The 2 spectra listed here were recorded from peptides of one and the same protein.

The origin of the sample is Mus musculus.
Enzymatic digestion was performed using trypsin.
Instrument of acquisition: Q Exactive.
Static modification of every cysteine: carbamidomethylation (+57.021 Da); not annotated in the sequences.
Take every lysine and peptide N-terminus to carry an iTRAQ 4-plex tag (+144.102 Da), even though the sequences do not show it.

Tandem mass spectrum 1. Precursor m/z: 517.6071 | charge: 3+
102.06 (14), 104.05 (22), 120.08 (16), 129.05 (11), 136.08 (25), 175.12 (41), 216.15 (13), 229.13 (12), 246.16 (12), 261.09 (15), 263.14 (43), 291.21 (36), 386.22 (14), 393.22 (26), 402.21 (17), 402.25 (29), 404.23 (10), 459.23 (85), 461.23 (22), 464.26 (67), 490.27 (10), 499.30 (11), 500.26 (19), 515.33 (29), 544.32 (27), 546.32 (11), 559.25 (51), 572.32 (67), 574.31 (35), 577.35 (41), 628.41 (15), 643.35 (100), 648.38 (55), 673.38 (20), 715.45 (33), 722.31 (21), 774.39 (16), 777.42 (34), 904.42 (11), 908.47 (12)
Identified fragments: y1 (175.12), y2 (246.16), y3 (393.22), y4 (464.26), y5 (577.35), y6 (648.38), y7 (777.42), y8 (908.47), b3 (402.21), b4 (459.23), b5 (572.32), b6 (643.35), b7 (774.39), y2-NH3 (229.13), a5 (544.32), int. ME (261.09), Imm-E (102.06), Imm-M (104.05), Imm-F (120.08)
Match: DAAGIAMEAIAFAR (prob. 0.99)

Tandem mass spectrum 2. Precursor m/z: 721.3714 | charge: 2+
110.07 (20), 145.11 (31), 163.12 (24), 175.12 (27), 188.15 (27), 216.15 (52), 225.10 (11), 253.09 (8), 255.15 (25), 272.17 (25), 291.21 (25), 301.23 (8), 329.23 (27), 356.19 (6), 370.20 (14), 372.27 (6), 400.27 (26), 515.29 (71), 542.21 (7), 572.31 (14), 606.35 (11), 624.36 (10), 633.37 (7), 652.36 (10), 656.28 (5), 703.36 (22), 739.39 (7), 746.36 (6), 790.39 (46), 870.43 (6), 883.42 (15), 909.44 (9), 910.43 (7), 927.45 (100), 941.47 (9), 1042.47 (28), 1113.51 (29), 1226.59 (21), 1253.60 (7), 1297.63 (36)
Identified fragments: y1 (175.12), y2 (272.17), y5 (572.31), y6 (703.36), y7 (790.39), y8 (927.45), y9 (1042.47), y10 (1113.51), y11 (1226.59), b1 (216.15), b2 (329.23), b3 (400.27), b4 (515.29), b5 (652.36), b6 (739.39), b6^2 (370.20), b7 (870.43), y2-NH3 (255.15), y3-NH3 (356.19), y8-H2O (909.44), y8-NH3 (910.43), a1 (188.15), a2 (301.23), a3 (372.27), a5 (624.36), int. HS (225.10), int. DH (253.09), Imm-H (110.07), tag ion (145.11)
Match: ALADHSMAQTPR (prob. 0.99)

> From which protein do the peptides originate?
Signal recognition particle receptor subunit alpha (Srpra, Q9DBG7).

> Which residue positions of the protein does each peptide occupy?
DAAGIAMEAIAFAR (495-508), ALADHSMAQTPR (567-578).

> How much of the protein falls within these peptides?
Residue count: 26 covered of 636 total (4%).